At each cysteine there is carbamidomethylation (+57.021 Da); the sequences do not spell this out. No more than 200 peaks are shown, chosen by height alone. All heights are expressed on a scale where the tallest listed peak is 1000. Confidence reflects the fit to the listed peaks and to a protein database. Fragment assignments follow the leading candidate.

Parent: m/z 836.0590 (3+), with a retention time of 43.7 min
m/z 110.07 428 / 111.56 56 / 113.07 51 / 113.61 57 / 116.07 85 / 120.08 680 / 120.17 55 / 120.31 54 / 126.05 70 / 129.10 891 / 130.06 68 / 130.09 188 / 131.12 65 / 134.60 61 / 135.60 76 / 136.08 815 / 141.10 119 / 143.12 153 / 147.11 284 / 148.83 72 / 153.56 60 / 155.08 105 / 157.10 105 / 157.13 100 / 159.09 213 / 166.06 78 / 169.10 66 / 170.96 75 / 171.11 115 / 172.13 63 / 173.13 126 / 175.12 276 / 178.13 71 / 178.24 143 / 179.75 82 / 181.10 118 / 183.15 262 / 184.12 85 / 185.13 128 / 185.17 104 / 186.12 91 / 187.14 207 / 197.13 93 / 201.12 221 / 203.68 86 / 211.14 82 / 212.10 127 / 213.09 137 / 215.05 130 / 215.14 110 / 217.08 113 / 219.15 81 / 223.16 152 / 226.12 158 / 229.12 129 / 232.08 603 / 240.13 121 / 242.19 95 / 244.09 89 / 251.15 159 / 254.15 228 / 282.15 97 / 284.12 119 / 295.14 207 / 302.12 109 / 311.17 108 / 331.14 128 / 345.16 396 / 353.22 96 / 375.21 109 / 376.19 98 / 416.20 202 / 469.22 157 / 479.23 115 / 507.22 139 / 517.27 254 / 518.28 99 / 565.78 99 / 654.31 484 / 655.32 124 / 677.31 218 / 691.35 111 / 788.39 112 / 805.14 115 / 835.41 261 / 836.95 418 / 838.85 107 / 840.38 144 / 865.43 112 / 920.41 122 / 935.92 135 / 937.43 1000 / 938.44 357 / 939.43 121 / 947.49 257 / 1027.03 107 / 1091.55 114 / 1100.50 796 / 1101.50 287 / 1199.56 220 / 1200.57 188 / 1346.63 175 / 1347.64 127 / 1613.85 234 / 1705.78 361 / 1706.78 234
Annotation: 937.43 (y8); 136.08 (Y immonium); 1100.50 (y9); 120.08 (F immonium); 232.08 (b2); 654.31 (y5); 110.07 (H immonium); 345.16 (b3); 1705.78 (y14); 938.44 (y8 M+1); 1101.50 (y9 M+1); 175.12 (y1); 1706.78 (y14 M+1); 1199.56 (y10); 416.20 (b4); 1200.57 (y10 M+1); 1346.63 (y11); 469.22 (y8++); 840.38 (y7); 507.22 (int. PDFF); 1347.64 (y11 M+1); 655.32 (y5 M+1); 284.12 (int. PGE)
Sequences that fit: {"ACIAVGTQPDFFVYPGEPHNMR": 0.99}
Molecular formula: C112H164N30O32S2; Calculated monoisotopic mass: 2505.1569 Da; Intensity explained: 43%; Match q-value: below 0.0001; Measured neutral mass: 2505.155 Da

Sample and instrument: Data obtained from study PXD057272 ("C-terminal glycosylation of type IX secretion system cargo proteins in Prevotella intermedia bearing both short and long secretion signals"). Taxonomy: Prevotella intermedia ATCC 25611 = DSM 20706. The study characterises C-terminal glycosylation and signal cleavage of type IX secretion system cargo proteins in Prevotella intermedia, which carry short or long C-terminal signal domains. Membrane and outer membrane vesicle fractions were partially deglycosylated, separated by SDS-PAGE into gel segments and analysed by LC-MS/MS; culture fluid proteins below 10 kDa were analysed to locate cleavage sites. Anaerobic culture 24 h; membrane, vesicle and culture fluid fractions; partial TFMS deglycosylation; SDS-PAGE into 12 gel segments, in-gel trypsin digestion; nanoLC-MS/MS on Orbitrap Fusion Lumos with FAIMS (-25/-45 V), HCD and targeted CID. Sample conditions: strain: ATCC 25611; medium: brain-heart infusion and tryptic soy broth with hemin, vitamin K and cysteine; time: 24 h growth. Proteolysis: trypsin. Acquisition instrument: Orbitrap Fusion Lumos.